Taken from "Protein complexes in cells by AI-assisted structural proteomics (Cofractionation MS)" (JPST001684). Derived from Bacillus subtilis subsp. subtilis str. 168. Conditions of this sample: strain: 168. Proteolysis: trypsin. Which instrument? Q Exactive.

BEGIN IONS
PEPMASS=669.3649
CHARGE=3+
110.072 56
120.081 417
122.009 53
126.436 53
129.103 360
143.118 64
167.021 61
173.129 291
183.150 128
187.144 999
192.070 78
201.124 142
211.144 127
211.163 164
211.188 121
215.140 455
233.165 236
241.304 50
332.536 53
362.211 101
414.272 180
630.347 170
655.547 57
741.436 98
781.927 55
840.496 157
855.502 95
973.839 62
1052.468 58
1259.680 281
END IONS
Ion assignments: {"1259.680": "y11", "630.347": "y11++", "215.140": "b2", "362.211": "b3", "129.103": "y1-H2O", "187.144": "a2", "173.129": "internal SL-CO", "201.124": "internal SL", "120.081": "imm F"}
Candidates:
- TIFIGGGTPTSLSEEQLKK: possible